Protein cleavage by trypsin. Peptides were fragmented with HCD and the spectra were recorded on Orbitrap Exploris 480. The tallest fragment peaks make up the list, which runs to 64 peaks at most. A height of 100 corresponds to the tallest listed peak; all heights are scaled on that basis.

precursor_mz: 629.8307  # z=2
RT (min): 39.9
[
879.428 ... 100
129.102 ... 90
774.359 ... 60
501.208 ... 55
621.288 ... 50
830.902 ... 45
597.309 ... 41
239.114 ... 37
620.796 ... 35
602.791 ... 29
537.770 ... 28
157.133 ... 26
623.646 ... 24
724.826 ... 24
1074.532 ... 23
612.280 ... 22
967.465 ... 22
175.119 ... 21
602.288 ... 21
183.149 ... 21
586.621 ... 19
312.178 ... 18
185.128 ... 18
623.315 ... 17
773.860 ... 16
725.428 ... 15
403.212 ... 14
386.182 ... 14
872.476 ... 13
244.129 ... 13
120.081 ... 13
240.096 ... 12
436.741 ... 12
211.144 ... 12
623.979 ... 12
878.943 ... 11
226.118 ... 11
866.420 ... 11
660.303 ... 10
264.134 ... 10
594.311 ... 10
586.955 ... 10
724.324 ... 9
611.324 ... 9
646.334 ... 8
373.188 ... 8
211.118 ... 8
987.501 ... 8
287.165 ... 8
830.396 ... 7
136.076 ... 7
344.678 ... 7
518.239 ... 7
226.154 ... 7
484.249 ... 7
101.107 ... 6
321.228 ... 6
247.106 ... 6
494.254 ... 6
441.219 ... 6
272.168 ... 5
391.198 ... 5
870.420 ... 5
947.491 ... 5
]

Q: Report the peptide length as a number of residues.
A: It contains 11 residues.

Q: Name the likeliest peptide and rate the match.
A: ALSDFKGVEHR
Estimated probability: 0.99

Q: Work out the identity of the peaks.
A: [(101.107, "imm K"), (120.081, "imm F"), (157.133, "a2"), (175.119, "y1"), (185.128, "b2"), (312.178, "y2"), (391.198, "internal DFK"), (436.741, "y7²⁺"), (441.219, "y3"), (494.254, "y8²⁺"), (537.770, "y9²⁺"), (594.311, "y10²⁺"), (597.309, "y5"), (872.476, "y7"), (947.491, "b9"), (987.501, "y8"), (1074.532, "y9")]
Likely also present: QYTGYKDMPR, 2+, precursor 629.80. Ions: y3 403.212, y4 518.239, y5 646.334, y7 866.420, y8 967.465